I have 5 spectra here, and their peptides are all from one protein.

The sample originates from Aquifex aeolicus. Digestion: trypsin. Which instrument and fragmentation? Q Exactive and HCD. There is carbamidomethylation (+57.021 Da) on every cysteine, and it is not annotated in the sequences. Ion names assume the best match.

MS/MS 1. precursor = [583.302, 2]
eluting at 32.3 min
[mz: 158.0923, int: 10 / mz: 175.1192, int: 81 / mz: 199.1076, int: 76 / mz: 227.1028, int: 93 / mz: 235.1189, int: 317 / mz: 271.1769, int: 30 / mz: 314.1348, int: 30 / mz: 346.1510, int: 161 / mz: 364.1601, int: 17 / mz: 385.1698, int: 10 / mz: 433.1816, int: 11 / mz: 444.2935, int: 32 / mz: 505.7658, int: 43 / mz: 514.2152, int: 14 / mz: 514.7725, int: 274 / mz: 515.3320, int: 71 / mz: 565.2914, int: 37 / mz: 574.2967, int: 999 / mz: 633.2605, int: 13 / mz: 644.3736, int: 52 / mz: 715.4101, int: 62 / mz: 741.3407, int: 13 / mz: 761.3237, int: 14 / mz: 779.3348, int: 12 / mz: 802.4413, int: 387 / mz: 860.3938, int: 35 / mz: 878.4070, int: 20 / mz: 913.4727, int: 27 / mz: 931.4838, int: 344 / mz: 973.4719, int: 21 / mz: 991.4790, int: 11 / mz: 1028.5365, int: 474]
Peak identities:
ion	m/z
y1 +R	175.12
y4 +GVI	444.29
y5 +A	515.33
y6 +E	644.37
y7 +A	715.41
y8 +S	802.44
y9 +E	931.48
y10 +P	1028.54
y10(2+)	514.77
b2 +HP	235.12
b3 +E	364.16
b8	779.33
b9 +V	878.41
b10 +I	991.48
y1-NH3	158.09
y2-NH3	271.18
y9-H2O	913.47
y10-H2O(2+)	505.77
b3-H2O	346.15
b4-H2O	433.18
b6-H2O	633.26
b8-H2O	761.32
b9-H2O	860.39
b10-H2O	973.47
precursor-H2O(2+)	574.30
int PE-CO	199.11
int PE	227.10
int PES	314.13
int PESA	385.17
int PESAE	514.22
Proposed sequence: HPESAEAGVIR - near certain

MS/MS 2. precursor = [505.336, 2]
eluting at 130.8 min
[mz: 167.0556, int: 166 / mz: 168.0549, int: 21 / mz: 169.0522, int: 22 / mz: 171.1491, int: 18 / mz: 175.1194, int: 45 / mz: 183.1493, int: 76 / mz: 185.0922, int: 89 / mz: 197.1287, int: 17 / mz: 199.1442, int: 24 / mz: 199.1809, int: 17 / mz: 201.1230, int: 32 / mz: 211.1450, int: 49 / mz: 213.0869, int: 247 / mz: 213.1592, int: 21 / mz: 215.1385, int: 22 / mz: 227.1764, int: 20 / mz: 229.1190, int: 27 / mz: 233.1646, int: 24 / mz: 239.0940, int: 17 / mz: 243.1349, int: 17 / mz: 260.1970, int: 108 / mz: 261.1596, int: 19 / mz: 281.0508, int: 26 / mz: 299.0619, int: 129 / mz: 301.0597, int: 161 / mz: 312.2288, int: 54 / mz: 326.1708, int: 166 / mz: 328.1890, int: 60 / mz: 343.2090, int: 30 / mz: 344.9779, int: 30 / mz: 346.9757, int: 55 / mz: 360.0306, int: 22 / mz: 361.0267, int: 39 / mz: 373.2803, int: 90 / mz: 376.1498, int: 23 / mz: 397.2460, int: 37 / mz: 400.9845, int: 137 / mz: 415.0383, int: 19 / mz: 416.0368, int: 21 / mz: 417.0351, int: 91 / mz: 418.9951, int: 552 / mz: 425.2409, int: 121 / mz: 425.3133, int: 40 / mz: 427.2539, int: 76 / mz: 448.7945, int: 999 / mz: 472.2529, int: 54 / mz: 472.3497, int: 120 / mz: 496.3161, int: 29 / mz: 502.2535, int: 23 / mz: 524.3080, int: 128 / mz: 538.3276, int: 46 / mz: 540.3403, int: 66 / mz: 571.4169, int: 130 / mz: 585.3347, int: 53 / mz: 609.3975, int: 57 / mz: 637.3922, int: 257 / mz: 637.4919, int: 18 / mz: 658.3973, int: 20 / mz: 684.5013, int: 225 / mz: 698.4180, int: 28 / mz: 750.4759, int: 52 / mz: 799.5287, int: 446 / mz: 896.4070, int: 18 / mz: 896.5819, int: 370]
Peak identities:
ion	m/z
y2 +IK	260.20
y3 +L	373.28
y4 +V	472.35
y5 +V	571.42
y6 +L	684.50
y7 +D	799.53
y8 +P	896.58
y8(2+)	448.79
b2 +IP	211.15
b3 +D	326.17
b5 +LV	538.33
b6 +V	637.39
b7 +L	750.48
a2	183.15
a6	609.40
int VV-CO	171.15
int PD-CO	185.09
int VV	199.14
int LI-CO	199.18
int DL-CO	201.12
int PD	213.09
int LV	213.16
int LI	227.18
int DL	229.12
int LVV	312.23
int DLV	328.19
int PDLV	425.24
int LVVL	425.31
int DLVV	427.25
int PDLVV	524.31
Proposed sequence: IPDLVVLIK - near certain

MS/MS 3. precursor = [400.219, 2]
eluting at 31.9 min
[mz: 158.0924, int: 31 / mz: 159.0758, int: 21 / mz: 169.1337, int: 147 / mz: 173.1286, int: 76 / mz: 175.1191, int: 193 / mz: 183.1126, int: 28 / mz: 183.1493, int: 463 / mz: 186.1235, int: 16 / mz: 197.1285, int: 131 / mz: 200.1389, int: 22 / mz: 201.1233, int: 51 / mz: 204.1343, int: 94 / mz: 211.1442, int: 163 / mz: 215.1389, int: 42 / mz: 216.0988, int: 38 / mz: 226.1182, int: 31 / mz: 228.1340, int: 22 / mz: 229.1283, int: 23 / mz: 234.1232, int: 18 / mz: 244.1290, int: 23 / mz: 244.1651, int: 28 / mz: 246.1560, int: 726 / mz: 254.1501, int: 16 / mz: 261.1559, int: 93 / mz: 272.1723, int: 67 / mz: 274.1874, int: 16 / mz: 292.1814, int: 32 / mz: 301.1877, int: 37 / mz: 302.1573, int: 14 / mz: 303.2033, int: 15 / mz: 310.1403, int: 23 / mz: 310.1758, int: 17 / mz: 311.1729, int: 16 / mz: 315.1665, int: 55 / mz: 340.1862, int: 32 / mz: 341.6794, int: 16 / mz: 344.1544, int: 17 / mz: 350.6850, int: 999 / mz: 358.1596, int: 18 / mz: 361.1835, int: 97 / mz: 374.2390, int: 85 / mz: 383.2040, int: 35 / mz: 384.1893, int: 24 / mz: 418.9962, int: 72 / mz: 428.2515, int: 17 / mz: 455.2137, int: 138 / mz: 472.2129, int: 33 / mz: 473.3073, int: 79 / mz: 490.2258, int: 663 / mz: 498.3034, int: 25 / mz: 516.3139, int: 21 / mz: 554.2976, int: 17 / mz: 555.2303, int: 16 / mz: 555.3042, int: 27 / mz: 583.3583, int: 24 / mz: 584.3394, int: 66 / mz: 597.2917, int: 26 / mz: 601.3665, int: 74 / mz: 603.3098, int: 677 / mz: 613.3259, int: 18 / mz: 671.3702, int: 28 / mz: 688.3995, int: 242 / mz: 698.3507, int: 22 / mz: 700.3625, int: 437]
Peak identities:
ion	m/z
y1 +R	175.12
y2 +A	246.16
y3 +D	361.18
y4 +E	490.23
y5 +I	603.31
y5(2+)	302.16
y6 +P	700.36
y6(2+)	350.69
b2 +VP	197.13
y1-NH3	158.09
y2-NH3	229.13
y3-NH3	344.15
y4-H2O	472.21
y6-H2O(2+)	341.68
a2	169.13
int PI-CO	183.15
int PI	211.14
int PIE	340.19
int IED	358.16
int PIED	455.21
Proposed sequence: VPIEDAR - near certain

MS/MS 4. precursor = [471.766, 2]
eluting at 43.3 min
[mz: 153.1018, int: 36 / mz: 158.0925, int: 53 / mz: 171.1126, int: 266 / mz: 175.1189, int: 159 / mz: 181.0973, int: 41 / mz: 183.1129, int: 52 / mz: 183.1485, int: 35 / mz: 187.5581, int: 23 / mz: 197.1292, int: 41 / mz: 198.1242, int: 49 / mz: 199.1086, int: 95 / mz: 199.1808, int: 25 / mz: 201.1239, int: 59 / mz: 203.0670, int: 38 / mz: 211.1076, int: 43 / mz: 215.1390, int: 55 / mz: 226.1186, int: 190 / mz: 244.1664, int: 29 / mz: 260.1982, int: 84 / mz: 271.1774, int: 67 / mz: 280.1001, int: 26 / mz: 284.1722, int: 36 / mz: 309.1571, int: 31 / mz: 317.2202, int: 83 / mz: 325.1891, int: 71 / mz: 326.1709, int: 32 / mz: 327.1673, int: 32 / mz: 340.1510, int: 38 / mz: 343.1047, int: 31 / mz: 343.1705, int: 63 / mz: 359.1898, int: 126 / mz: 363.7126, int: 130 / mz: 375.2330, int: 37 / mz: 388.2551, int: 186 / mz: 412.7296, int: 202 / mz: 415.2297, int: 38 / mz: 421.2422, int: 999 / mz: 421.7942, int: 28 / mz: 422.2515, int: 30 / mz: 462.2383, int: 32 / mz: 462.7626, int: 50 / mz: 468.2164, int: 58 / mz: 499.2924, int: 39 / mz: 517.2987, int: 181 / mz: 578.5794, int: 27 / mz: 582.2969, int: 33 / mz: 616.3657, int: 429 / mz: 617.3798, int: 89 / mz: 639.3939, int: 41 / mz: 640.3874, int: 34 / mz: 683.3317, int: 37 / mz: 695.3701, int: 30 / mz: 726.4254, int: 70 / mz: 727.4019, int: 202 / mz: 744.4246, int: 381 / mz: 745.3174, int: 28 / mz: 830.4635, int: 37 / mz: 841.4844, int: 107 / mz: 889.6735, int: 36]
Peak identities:
ion	m/z
y2 +IK	260.20
y3 +G	317.22
y4 +A	388.26
y5 +E	517.30
y6 +V	616.37
y7 +Q	744.42
y8 +P	841.48
y8(2+)	421.24
b2 +TP	199.11
b3 +Q	327.17
b7	683.33
y5-H2O	499.29
y7-H2O	726.43
y7-NH3	727.40
y7-H2O(2+)	363.71
y8-NH3(2+)	412.73
b2-H2O	181.10
b3-H2O	309.16
a2	171.11
precursor-H2O(2+)	462.76
int PQ-CO	198.12
int PQ	226.12
int PQV	325.19
Proposed sequence: TPQVEAGIK - near certain

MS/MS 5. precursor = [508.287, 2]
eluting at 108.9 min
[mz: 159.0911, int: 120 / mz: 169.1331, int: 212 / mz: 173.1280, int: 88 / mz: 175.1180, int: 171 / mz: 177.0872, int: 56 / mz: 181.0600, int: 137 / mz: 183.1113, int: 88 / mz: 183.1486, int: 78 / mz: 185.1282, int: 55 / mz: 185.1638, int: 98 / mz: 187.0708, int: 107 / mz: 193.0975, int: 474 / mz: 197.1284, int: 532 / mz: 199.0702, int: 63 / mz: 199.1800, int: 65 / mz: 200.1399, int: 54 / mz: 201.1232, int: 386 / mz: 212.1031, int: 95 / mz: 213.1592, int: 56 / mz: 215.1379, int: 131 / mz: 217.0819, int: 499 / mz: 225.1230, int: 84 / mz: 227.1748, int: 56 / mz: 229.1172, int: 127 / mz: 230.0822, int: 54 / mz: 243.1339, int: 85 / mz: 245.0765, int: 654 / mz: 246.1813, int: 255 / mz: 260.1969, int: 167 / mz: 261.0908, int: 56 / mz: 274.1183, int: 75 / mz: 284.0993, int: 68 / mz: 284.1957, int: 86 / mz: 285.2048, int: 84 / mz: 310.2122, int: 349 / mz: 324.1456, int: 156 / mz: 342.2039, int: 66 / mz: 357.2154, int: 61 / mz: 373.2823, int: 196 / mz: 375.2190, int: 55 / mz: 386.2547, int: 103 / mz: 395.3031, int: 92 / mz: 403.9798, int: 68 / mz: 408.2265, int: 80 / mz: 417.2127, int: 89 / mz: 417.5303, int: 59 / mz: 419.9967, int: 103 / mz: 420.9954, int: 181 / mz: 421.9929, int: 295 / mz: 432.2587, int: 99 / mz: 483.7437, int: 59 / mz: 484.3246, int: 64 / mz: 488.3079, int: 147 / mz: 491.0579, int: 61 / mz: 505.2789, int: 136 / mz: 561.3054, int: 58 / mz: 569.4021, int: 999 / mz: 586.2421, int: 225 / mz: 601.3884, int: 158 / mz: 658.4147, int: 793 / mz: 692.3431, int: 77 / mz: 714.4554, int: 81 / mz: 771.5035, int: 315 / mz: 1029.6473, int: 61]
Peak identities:
ion	m/z
y2 +VK	246.18
y3 +E	375.22
y4 +L	488.31
y5 +L	601.39
y6 +G	658.41
y7 +I	771.50
y7(2+)	386.25
b2 +DE	245.08
y3-H2O	357.22
a2	217.08
int IGL	284.20
int LEV	342.20
Proposed sequence: DEIGLLEVK - near certain

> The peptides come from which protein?
Lon protease (lon, O66605).

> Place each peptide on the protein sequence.
TPQVEAGIK (7-15), VPIEDAR (87-93), IPDLVVLIK (159-167), DEIGLLEVK (212-220), HPESAEAGVIR (294-304).

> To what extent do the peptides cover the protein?
Covered residues: 45/795 (6%).